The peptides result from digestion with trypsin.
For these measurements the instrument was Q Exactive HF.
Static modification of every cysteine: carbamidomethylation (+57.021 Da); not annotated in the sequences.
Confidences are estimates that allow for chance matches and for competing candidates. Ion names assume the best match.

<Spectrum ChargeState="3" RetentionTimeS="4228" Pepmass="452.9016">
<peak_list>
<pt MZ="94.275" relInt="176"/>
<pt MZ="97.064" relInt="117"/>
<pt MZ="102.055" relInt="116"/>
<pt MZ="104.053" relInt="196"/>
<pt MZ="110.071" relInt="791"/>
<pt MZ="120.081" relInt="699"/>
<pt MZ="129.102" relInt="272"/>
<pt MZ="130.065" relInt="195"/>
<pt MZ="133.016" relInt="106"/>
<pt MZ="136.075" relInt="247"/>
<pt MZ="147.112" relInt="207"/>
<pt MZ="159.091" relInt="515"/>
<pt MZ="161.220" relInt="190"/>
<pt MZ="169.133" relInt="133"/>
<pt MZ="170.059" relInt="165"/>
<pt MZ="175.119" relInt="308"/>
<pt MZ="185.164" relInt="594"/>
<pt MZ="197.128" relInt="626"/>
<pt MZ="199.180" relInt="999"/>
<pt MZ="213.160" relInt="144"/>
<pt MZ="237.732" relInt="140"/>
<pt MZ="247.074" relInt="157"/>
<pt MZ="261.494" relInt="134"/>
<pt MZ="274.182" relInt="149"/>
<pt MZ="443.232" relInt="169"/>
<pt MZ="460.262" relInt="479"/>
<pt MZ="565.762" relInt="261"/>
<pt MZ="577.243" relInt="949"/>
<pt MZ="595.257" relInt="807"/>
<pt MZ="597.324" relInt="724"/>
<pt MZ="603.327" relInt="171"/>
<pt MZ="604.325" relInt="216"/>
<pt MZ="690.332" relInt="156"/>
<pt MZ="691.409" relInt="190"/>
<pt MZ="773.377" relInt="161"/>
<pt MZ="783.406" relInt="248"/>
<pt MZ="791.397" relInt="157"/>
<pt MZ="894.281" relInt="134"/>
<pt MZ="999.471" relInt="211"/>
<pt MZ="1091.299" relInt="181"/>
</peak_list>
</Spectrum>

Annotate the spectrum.
104.053 = M immonium, 110.071 = H immonium, 159.091 = W immonium, 175.119 = y1, 199.180 = a2, 247.074 = int(MD), 274.182 = y2, 443.232 = y3-17, 460.262 = y3, 565.762 = y8^2, 597.324 = y4, 783.406 = y5, 999.471 = y7

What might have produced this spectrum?
LIMDTWHWVR [99%]

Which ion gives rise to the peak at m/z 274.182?
Peak m/z 274.182 -> y2: the last 2 residues (VR), charge 1+.

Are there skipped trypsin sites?
No missed sites.

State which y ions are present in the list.
y1, y2, y3, y4, y5, y7 and y8.

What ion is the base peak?
The peak at m/z 199.180 is assigned to a2, which represents the first 2 residues (LI), charge 1+, minus CO.